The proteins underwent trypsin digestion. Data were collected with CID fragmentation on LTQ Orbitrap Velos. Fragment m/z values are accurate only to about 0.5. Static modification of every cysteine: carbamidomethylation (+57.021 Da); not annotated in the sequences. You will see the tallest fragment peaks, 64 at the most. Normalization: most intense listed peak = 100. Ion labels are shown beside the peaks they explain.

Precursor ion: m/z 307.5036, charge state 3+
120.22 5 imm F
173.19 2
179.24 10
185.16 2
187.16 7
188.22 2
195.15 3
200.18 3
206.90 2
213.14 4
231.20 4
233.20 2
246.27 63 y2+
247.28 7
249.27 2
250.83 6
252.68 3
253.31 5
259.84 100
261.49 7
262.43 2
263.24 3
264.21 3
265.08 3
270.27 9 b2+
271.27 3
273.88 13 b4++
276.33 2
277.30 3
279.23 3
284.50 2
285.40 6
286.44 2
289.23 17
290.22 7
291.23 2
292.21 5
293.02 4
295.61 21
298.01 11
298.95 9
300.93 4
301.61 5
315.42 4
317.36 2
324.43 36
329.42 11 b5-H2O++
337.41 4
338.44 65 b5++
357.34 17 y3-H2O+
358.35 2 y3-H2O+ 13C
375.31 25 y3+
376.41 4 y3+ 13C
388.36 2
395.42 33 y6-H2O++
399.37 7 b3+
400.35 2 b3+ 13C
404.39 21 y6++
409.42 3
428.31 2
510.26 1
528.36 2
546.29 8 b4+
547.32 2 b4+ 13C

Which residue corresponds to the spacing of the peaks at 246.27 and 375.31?
Observed 129.04, residue mass 129.04, matched to glutamate (E).

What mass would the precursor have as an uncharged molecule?
919.489 Da, found by subtracting 1.00728 from the m/z and multiplying the difference by 3.

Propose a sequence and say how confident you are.
1. LREFEGR[Methyl] (95%)

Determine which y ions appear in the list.
y2, y3 and y6.